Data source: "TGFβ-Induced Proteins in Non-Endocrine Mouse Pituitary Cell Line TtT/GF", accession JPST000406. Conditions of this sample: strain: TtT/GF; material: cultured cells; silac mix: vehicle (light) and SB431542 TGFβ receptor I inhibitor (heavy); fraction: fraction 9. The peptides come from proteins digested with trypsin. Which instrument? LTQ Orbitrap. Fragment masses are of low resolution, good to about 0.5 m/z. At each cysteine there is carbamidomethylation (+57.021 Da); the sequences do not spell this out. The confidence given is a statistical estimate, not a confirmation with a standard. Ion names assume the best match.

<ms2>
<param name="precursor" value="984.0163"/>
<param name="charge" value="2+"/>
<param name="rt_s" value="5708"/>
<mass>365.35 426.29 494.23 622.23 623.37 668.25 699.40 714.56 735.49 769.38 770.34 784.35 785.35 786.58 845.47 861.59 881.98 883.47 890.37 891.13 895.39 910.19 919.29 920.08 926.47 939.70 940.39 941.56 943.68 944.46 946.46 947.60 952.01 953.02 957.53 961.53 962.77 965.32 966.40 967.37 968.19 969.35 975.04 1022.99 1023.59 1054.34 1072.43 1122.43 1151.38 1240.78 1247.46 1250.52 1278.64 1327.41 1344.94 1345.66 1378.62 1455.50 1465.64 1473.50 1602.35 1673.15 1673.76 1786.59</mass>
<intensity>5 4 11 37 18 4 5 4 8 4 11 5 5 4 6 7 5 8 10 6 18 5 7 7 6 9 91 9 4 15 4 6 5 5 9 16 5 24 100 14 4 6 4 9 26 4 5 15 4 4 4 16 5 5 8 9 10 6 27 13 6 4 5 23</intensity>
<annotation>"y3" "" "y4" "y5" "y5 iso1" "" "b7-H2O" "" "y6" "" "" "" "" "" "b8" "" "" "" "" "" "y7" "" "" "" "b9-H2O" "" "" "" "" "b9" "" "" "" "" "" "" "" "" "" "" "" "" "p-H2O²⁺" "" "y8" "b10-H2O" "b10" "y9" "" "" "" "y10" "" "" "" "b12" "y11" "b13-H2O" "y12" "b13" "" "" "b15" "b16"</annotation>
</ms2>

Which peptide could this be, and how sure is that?
MLSAVSQQVQCIQEALR[Label:13C(6)] - 99%

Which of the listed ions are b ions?
b8, b9, b10, b12, b13, b15 and b16.

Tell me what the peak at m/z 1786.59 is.
m/z 1786.59, ion b16, the first 16 residues (MLSAVSQQVQCIQEAL), charge 1+.

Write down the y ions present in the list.
y3, y4, y5, y6, y7, y8, y9, y10, y11 and y12.

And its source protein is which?
Cytoplasmic dynein 1 heavy chain 1 (Dync1h1, Q9JHU4), residues 1965 to 1981.